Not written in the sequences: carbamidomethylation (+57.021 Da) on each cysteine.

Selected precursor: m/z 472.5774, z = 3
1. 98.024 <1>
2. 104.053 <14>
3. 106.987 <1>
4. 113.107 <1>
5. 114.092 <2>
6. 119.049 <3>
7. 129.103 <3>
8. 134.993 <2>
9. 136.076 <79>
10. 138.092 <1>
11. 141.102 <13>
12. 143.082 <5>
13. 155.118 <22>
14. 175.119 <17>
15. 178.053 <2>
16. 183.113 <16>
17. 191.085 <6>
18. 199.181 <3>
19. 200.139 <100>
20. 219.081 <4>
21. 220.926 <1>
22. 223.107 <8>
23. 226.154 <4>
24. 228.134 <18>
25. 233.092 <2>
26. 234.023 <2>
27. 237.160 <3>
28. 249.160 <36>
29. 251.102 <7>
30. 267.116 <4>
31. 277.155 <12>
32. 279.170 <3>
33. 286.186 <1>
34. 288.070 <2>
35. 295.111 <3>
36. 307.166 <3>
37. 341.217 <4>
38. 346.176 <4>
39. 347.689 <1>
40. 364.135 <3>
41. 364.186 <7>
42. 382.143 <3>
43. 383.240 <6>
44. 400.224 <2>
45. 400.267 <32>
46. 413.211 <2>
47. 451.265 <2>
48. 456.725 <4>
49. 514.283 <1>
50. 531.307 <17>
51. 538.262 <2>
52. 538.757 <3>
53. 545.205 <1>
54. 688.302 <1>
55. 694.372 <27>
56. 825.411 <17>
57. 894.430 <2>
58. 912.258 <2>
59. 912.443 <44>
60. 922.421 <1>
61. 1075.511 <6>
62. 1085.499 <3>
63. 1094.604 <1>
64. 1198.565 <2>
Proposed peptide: NILYSMYMPKR
Probability: 0.99
PTMs: none; Chemical formula: C64H102N16O16S2; Calculated monoisotopic mass: 1414.7101 Da; Intensity explained: 82%; Bond coverage: 8 of 10; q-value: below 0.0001; From protein: Uncharacterized protein (LtaPh_2409100, A0A640KI98); Protein positions: 85-95
Identified fragments:
104.05 immonium M
136.08 immonium Y
175.12 y1
191.09 SM-28 internal
200.14 a2
219.08 SM internal
223.11 YS-28 internal
226.15 PK internal
228.13 b2
233.09 YS-18 internal
249.16 LY-28 internal
251.10 YS internal
267.12 MY-28 internal
277.16 LY internal
286.19 y2-17
295.11 MY internal
341.22 b3
346.18 LYS-18 internal
347.69 y5^2
364.14 YSM-18 internal
364.19 LYS internal
382.14 YSM internal
383.24 y3-17
400.27 y3
413.21 y6^2
456.73 y7^2
514.28 y4-17
531.31 y4
538.26 y8^2
545.21 YSMY internal
694.37 y5
825.41 y6
894.43 y7-18
912.44 y7
1075.51 y8

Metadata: Organisms in this study: Leishmania tarentolae and Trypanosoma cruzi cruzi. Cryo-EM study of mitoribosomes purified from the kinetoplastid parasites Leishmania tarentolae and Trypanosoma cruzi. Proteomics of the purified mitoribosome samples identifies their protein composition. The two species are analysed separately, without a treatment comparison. Proteolysis: trypsin. The instrument was Q Exactive.